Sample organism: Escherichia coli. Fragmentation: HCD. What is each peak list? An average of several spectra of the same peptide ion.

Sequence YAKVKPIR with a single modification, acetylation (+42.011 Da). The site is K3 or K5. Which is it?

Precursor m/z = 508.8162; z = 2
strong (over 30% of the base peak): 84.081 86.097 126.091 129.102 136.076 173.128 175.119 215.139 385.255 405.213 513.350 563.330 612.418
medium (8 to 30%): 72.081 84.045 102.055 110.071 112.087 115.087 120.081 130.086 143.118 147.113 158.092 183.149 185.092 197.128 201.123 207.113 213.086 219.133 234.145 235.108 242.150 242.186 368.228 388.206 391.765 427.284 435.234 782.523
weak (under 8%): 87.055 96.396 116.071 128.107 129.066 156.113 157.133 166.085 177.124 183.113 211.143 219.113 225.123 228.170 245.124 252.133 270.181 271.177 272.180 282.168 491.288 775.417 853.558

The answer is K3, corresponding to YAK[+42.0106]VKPIR. b3 at 405.213, y4 at 513.350 and y5 at 612.418 can be matched with the modification on K3, but not with it on K5.

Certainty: 99%
Interpreted peaks: 72.081: imm. V, 84.081: imm. K-NH3, 86.097: imm. L/I, 112.087: imm. R-NH3, 126.091: imm. K(ac)-NH3, 136.076: imm. Y, 143.118: imm. K(ac), 158.092: y1-NH3, 175.119: y1, 183.149: int(PI-CO), 207.113: a2, 211.143: int(PI), 228.170: int(VK), 235.108: b2, 242.150: int(AK[+42.0106]), 242.186: int(K[+42.0106]V-CO), 270.181: int(K[+42.0106]V), 271.177: y2-NH3, 368.228: y3-NH3, 385.255: y3, 391.765: y6++, 405.213: b3, 427.284: y7++, 513.350: y4, 612.418: y5, 782.523: y6, 853.558: y7